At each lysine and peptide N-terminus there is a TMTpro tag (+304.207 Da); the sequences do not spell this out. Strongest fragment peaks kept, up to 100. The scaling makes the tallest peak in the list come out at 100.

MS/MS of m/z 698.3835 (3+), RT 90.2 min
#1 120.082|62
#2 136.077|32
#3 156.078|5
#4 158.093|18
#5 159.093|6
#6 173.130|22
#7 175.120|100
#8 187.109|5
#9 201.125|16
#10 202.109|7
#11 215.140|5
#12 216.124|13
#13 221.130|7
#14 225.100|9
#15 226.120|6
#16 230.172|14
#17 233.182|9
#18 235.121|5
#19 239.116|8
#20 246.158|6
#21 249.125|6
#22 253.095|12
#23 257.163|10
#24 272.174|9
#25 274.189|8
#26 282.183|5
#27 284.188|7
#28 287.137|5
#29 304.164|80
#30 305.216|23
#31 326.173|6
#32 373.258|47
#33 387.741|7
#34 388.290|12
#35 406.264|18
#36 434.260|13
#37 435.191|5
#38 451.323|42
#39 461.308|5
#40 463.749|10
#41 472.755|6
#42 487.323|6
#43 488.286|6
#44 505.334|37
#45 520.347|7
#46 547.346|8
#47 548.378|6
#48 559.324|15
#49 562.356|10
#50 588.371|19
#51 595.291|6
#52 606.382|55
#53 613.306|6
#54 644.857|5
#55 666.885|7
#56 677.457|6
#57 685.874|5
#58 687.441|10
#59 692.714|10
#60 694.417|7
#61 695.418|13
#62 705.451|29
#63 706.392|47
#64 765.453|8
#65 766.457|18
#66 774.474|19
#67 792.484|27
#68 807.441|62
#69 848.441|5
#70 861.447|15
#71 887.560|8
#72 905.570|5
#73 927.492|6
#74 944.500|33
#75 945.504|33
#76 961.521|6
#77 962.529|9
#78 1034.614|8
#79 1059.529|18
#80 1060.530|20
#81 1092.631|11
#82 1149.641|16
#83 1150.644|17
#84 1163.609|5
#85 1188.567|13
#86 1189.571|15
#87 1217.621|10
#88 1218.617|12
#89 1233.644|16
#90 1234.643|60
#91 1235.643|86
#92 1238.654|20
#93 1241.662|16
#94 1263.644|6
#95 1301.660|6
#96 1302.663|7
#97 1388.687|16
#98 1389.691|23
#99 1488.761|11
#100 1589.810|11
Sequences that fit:
1) TVTVSLEDHTFADVVR (prob. 0.99)
Modified residues: only the fixed ones | Elemental formula: C86[13C]7H150N22[15N]2O30 | Theoretical neutral mass: 2092.1125 Da | Mass error: +7.7 ppm | Intensity explained: 58% | Bond coverage: 15 of 15 | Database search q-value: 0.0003 | Organism: Mus musculus | Measured neutral mass: 2092.129 Da
Peak annotations: 175.120 [y1] | 807.441 [y7] | 120.082 [immonium F] | 606.382 [b3] | 373.258 [y3] | 706.392 [y6] | 505.334 [b2] | 945.504 [y8+i] | 944.500 [y8] | 705.451 [b4] | 792.484 [b5] | 1389.691 [y12+i] | 305.216 [whole tag] | 173.130 [VT-CO internal] | 1060.530 [y9+i] | 774.474 [b5-H2O] | 588.371 [b3-H2O] | 406.264 [b1] | 158.093 [y1-NH3] | 1059.529 [y9] | 1150.644 [b8+i] | 1149.641 [b8] | 201.125 [VT internal] | 1388.687 [y12] | 559.324 [y5] | 1189.571 [y10+i] | 1188.567 [y10] | 253.095 [DH internal] | 257.163 [y2-NH3] | 692.714 [prec-NH3³⁺] | 463.749 [y8-H2O²⁺] | 687.441 [b4-H2O] | 225.100 [DH-CO internal] | 1034.614 [b7] | 887.560 [b6-H2O] | 274.189 [y2] | 239.116 [HT internal] | 1302.663 [y11+i] | 221.130 [TF-CO internal] | 1301.660 [y11] | 488.286 [y4] | 487.323 [b2-H2O] | 472.755 [y8²⁺] | 249.125 [TF internal] | 677.457 [a4] | 905.570 [b6] | 435.191 [TFAD internal] | 187.109 [VS internal]

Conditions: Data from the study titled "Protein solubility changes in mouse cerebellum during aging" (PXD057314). Species of origin: Mus musculus. Sample conditions: run type: fraction series; material: cerebellum; fraction: 64. The proteins had been digested by trypsin. The instrument in this experiment was Orbitrap Exploris 480; ions were fragmented by HCD.